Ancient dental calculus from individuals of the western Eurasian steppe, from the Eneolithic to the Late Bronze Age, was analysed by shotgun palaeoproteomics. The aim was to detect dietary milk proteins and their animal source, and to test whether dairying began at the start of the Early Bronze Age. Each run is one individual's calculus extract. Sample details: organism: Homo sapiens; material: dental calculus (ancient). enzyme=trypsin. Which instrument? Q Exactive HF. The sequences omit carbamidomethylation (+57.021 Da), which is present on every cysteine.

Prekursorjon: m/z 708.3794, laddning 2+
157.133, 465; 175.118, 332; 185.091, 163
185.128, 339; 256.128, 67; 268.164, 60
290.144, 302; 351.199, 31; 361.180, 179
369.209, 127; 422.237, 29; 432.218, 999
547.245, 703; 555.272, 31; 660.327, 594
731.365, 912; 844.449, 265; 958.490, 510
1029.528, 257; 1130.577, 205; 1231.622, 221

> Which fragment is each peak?
y4 at 432.22 | y7 at 731.37 | y5 at 547.25 | y6 at 660.33 | y9 at 958.49 | a2 at 157.13 | b2 at 185.13 | y1 at 175.12 | y2 at 290.14 | y8 at 844.45 | y10 at 1029.53 | y12 at 1231.62 | y11 at 1130.58 | y3 at 361.18 | b4-H2O at 369.21 | b3-H2O at 268.16 | b6-NH3 at 555.27

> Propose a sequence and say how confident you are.
* AITTANLALDAADR - firm